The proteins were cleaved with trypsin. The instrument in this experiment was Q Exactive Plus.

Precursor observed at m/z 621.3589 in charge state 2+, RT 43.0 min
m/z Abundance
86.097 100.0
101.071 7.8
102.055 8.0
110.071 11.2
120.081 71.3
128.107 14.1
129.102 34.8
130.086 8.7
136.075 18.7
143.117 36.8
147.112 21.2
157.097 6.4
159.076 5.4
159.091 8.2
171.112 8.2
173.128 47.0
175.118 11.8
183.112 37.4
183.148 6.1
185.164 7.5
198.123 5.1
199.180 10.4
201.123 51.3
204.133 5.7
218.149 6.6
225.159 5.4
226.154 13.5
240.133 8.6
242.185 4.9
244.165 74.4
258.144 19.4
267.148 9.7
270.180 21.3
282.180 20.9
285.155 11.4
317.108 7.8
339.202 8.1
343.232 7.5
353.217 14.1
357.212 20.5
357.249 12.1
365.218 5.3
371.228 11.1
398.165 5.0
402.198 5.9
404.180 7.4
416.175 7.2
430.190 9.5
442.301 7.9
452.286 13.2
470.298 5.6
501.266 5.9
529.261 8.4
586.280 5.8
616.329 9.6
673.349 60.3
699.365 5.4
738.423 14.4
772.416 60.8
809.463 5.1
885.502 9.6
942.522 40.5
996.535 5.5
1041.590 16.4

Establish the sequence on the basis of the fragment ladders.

With a charge of 2+, the precursor at m/z 621.3589 amounts to 1240.703 Da as a neutral molecule.

In the y series, reading runs from the C-terminus and begins at water plus a proton (19.018):
y1 147.112: +128.094 = K
y2 244.165: +97.053 = P
y3 357.249: +113.084 = L/I
y? 616.329: +259.080 = perhaps C(+57.02) + V, or M + Q (order unknown)
y? 673.349: +57.020 = G
y? 772.416: +99.067 = V
y? 885.502: +113.086 = L/I
y? 942.522: +57.020 = G
y? 1041.590: +99.068 = V
From the final y ion to the whole peptide (MH+): 200.12 = perhaps L/I + S, or T + V (order unknown)

b series, read from the N-terminus, starting from a proton (1.007):
b2 201.123: +200.116 = perhaps L/I + S, or T + V (order unknown)
b? 357.212: +156.089 = perhaps R, or G + V (order unknown)
b? 470.298: +113.086 = L/I

Putting the steps together: <200.116>VGLVG<259.080>LPK. This is not a full sequence. Mass does not tell L from I, so L stands for either.

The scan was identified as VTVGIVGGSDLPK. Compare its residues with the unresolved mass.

Gap 200.116 -> VT (200.116)
Gap 259.080 -> GSD (259.080)
The whole peptide comes to 1240.703 Da, against 1240.703 measured.

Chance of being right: 0.99
Identified fragments: 86.10 imm. L/I, 129.10 y1-18, 130.09 y1-17, 143.12 internal-GI-28, 147.11 y1, 157.10 internal-VG, 171.11 internal-GI, 173.13 a2, 183.11 b2-18, 201.12 b2, 226.15 y2-18, 240.13 internal-TVG-18, 244.17 y2, 258.14 internal-TVG, 270.18 internal-VGI, 282.18 b3-18, 317.11 internal-GGSD, 339.20 b4-18, 357.21 b4, 357.25 y3, 371.23 internal-TVGI, 442.30 a5, 452.29 b5-18, 470.30 b5, 616.33 y6, 673.35 y7, 772.42 y8, 885.50 y9, 942.52 y10, 1041.59 y11